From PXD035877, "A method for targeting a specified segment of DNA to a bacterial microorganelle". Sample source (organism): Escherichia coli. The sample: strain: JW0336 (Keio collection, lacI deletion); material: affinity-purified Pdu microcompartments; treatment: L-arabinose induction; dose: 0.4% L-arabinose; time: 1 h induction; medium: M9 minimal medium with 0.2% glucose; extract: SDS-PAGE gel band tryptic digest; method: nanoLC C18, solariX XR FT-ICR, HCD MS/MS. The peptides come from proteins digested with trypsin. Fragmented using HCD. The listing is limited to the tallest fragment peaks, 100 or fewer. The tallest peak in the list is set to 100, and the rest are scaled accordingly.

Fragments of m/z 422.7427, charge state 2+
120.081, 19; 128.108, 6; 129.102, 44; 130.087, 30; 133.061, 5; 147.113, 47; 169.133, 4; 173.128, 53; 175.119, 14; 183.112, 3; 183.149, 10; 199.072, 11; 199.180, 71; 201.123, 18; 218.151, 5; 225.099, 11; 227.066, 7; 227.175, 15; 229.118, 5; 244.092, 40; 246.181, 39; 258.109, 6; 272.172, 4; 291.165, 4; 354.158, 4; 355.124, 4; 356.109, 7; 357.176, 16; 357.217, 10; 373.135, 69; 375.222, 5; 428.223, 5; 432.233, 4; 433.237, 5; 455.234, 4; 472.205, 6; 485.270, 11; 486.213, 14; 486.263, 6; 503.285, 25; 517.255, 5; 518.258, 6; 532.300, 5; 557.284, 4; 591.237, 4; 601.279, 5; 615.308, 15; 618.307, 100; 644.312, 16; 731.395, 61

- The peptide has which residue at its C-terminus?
  K = lysine.

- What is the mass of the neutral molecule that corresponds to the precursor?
  (m/z − 1.00728) × 2 = 843.471 Da.

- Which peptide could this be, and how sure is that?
  IIDQEVK (99%)

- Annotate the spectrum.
  618.307 (y_5) | 199.180 (a_2) | 373.135 (int DQE) | 731.395 (y_6) | 147.113 (y_1) | 129.102 (y_1-H2O) | 244.092 (int DQ) | 246.181 (y_2) | 130.087 (y_1-NH3) | 503.285 (y_4) | 201.123 (int ID-CO) | 357.176 (int IDQ) | 227.175 (b_2) | 485.270 (y_4-H2O) | 258.109 (int QE) | 472.205 (int DQEV) | 229.118 (int ID) | 375.222 (y_3) | 601.279 (y_5-NH3) | 355.124 (int DQE-H2O)

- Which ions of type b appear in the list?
  b2.